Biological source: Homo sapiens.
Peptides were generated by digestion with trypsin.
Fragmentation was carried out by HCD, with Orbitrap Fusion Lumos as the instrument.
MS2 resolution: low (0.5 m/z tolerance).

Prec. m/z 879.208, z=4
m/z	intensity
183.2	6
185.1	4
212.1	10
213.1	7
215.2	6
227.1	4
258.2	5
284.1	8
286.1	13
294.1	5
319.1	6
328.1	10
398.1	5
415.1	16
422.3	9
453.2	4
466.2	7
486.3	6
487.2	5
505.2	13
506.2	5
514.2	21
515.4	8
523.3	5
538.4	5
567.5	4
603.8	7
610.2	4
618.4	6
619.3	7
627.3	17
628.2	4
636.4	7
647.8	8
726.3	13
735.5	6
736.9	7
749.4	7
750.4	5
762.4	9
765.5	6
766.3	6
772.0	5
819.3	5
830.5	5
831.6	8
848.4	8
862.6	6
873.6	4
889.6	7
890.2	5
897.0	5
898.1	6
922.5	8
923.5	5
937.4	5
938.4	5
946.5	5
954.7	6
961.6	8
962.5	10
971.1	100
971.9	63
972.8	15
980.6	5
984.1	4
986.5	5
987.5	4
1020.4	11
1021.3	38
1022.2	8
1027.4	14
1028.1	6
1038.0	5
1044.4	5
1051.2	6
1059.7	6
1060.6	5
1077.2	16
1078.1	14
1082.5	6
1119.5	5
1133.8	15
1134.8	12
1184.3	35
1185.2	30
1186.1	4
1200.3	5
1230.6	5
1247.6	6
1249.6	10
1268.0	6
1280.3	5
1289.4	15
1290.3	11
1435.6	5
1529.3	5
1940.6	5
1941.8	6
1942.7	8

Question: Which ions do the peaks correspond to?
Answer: {"319.1": "y3", "466.2": "y4", "1435.6": "y12", "922.5": "y16^2", "971.1": "y17^2", "647.8": "y17^3", "1020.4": "y18^2", "1077.2": "y19^2", "1184.3": "y21^2", "1289.4": "y23^2", "286.1": "b3", "415.1": "b4", "514.2": "b5", "627.3": "b6", "726.3": "b7", "937.4": "b9", "1230.6": "b12-H2O", "258.2": "a3", "1133.8": "y20^2 or y31^3", "628.2": "b6 iso1"}

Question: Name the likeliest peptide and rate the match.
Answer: DGLEVIVPNPITILVPSTGYPRPTATWC[Carbamidomethyl]FGDK (confident)